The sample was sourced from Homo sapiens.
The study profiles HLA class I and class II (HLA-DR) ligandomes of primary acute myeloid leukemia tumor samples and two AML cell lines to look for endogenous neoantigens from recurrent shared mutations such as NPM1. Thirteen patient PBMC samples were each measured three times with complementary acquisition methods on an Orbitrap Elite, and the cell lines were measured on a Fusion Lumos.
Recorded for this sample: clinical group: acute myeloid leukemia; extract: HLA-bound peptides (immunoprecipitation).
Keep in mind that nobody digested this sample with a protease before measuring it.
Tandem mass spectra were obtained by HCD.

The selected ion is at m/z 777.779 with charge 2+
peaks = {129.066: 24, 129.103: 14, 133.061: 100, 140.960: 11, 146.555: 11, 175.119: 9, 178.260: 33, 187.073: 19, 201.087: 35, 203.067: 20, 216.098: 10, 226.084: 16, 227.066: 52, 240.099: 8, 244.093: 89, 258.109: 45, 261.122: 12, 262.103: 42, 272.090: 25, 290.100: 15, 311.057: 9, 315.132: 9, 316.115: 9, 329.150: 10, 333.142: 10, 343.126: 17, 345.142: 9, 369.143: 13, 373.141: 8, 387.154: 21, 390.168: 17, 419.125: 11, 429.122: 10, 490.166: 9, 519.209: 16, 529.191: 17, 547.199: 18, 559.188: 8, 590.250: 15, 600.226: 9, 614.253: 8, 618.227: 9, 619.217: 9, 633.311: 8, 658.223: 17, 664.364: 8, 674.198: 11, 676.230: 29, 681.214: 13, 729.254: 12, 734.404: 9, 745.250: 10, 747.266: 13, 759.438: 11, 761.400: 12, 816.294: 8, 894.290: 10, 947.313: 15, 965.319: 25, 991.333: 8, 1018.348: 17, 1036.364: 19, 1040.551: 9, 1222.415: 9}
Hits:
1) SDSAGEECDAAEGAEN - high
Modifications: none | Chemical formula: C57H87N17O32S | Intensity explained: 68% | Bond coverage: 11 of 15 | Protein match: 14-3-3 protein theta (YWHAQ, P27348) | Order not shown by the fragments: S1-D2, A4-E6, C8-D9
Marked peaks: 133.06 y1 | 262.10 y2 | 333.14 y3 | 390.17 y4 | 519.21 y5 | 590.25 y6 | 203.07 b2 | 290.10 b3 | 547.20 b6 | 676.23 b7 | 894.29 b9 | 965.32 b10 | 1036.36 b11 | 1222.42 b13 | 244.09 y2-H2O | 315.13 y3-H2O | 316.12 y3-NH3 | 373.14 y4-NH3 | 991.33 y10-NH3 | 272.09 b3-H2O | 343.13 b4-H2O | 529.19 b6-H2O | 658.22 b7-H2O | 947.31 b10-H2O | 1018.35 b11-H2O | 129.07 internal AG | 187.07 internal GE | 201.09 internal AE | 216.10 internal SAG | 240.10 internal AGE-H2O | 258.11 internal AGE | 329.15 internal AAEG | 345.14 internal SAGE | 387.15 internal AGEE | 419.13 internal GEEC